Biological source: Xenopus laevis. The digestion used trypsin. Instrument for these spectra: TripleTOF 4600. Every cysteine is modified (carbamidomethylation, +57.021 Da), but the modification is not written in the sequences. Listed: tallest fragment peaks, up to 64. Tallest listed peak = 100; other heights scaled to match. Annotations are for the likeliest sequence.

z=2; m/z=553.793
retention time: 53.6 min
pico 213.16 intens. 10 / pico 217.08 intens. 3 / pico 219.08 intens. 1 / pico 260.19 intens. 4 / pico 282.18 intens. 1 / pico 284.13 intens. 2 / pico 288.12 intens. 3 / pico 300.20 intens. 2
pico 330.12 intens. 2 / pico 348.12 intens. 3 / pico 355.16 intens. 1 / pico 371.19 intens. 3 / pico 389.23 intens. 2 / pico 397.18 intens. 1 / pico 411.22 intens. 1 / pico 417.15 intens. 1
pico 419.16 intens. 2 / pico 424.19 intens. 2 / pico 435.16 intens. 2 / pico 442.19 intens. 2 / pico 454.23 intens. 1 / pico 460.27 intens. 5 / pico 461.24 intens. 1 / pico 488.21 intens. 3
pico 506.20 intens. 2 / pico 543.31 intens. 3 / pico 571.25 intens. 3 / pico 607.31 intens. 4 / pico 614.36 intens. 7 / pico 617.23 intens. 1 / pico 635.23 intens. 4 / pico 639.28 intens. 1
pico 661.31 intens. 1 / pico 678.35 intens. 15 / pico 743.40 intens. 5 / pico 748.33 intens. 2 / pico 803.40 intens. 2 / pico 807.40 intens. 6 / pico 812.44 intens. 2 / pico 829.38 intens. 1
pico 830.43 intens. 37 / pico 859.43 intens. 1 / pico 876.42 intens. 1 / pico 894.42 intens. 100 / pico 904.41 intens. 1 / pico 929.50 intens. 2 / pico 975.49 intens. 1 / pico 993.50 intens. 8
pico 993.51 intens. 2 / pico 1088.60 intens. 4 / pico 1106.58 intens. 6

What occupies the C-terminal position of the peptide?
The residue is lysine (K).

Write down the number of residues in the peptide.
The peptide is 10 residues long.

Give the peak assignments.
{"b2": 213.16, "internal SE": 217.08, "y2": 260.19, "b3-H2O": 282.18, "b3": 300.20, "internal EAM[Oxidation]": 348.12, "y3": 389.23, "b4-H2O": 411.22, "y4": 460.27, "y5-CH4SO": 543.31, "y5": 607.31, "y6-NH3": 661.31, "y6": 678.35, "y7-CH4SO": 743.40, "y7": 807.40, "b8-H2O": 829.38, "y8-CH4SO": 830.43, "y8-H2O": 876.42, "y8": 894.42, "y9-H2O": 975.49, "y9": 993.50}

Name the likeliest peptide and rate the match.
LVSEAM[Oxidation]AELK, probability 99%

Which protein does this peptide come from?
Malate dehydrogenase (mdh2.L, Q6B4U5), residues 315 to 324.

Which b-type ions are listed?
b2 and b3.

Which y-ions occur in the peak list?
y2, y3, y4, y5, y6, y7, y8 and y9.